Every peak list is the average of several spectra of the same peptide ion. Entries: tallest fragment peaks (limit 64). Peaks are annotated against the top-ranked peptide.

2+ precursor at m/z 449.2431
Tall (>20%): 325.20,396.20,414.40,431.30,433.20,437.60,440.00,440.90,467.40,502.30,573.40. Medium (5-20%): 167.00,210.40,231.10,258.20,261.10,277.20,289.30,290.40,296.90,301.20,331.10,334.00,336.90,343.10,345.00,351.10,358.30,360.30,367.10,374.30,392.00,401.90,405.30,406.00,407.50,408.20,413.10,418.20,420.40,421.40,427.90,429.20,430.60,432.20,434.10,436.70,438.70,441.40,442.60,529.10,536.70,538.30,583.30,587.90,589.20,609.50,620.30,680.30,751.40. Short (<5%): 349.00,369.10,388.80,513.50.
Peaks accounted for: y3 +AAK 289.30; y4 +A 360.30; y5 +A 431.30; y6 +A 502.30; y7 +A 573.40; y9 2+ +AA 358.30; b4 325.20; b5 +A 396.20; b6 +A 467.40; b7 +A 538.30; b9 +AA 680.30; b10 +A 751.40; precursor-H2O 2+ 440.00; y5 iso1 432.20
Possible identities: {"Q[Gln->pyro-Glu]AAAAAAAAAK": "99%"}
Mods: cyclisation to pyroglutamate on Q1
Calculated monoisotopic mass: 896.4716 Da
Explained intensity: 48%
Cleavages seen: 8 of 10
Protein: Uncharacterized protein C777.12c (SPCC777.12c, O74551)
Protein's organism: Schizosaccharomyces pombe
Residues whose order the peaks leave open: Q1-A2

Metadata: organism=Schizosaccharomyces pombe. The spectra were recorded with CID fragmentation. Expect fragment mass errors of up to 0.5 m/z.